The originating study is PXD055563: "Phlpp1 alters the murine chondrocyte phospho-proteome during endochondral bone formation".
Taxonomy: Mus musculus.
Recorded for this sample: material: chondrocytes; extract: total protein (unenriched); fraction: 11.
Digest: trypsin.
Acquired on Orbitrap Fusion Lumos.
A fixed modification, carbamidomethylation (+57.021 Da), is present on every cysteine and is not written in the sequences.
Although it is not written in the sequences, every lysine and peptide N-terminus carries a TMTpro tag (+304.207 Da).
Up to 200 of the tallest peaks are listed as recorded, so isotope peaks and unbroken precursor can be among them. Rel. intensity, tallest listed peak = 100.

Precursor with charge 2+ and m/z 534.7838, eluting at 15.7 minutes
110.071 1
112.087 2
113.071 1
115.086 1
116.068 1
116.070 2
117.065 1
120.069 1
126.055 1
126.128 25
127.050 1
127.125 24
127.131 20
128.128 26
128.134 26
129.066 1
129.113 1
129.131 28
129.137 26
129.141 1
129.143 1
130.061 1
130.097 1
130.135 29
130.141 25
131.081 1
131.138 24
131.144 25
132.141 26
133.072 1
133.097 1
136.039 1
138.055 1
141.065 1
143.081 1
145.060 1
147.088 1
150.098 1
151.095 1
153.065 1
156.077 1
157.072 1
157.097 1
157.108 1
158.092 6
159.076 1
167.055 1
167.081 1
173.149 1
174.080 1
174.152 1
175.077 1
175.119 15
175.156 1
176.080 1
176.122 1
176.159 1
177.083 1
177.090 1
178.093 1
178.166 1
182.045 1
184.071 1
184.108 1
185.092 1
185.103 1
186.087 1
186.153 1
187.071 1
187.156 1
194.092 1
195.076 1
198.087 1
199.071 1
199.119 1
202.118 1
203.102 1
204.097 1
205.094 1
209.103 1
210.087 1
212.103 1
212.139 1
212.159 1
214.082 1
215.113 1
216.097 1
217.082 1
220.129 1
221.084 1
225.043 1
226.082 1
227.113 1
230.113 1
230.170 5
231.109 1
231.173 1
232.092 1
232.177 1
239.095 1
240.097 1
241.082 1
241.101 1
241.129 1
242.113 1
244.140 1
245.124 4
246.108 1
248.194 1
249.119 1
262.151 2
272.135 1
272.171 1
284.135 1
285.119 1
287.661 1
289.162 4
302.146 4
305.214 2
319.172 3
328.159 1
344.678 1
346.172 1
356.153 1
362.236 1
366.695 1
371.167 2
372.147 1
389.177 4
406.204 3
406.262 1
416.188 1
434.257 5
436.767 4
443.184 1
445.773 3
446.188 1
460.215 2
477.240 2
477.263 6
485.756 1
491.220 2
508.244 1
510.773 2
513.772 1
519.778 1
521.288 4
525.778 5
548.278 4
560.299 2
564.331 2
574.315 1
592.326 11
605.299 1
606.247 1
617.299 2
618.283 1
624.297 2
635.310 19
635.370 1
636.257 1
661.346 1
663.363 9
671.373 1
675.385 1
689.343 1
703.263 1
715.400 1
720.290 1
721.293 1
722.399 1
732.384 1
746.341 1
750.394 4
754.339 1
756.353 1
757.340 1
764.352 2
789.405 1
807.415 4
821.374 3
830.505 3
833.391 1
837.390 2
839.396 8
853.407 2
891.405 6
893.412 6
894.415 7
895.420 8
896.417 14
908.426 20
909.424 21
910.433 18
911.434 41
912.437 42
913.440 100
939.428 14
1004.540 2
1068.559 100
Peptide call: ESAASGSR
Posterior probability: 99%
Calculated mass: 1067.5532 Da
Precursor error: -0.1 ppm
Intensity explained: 57%
Source protein: 182 kDa tankyrase-1-binding protein (Tnks1bp1, P58871)
Taxon: Mus musculus
Stretches of unproven order: none
Peak labels:
mz,ion
112.087,Imm-R-17
126.128,reporter
127.125,reporter
127.131,reporter
128.128,reporter
128.134,reporter
129.113,Imm-R
129.131,reporter
129.137,reporter
129.141,reporter
129.143,reporter
130.135,reporter
130.141,reporter
131.138,reporter
131.144,reporter
132.141,reporter
157.108,y1-18
158.092,y1-17
175.119,y1
176.122,y1 iso1
198.087,ASG-18 internal
212.103,SAA-18 internal
214.082,SGS-18 internal
216.097,ASG internal
230.113,SAA internal
232.092,SGS internal
244.140,y2-18
245.124,y2-17
262.151,y2
302.146,y3-17
305.214,whole tag
319.172,y3
389.177,y4-17
406.204,y4
406.262,a1
434.257,b1
460.215,y5-17
477.240,y5
521.288,b2
525.778,prec-18^2
548.278,y6
564.331,a3
574.315,b3-18
592.326,b3
617.299,y7-18
618.283,y7-17
635.310,y7
635.370,a4
663.363,b4
722.399,a5
732.384,b5-18
750.394,b5
789.405,b6-18
807.415,b6
1068.559,prec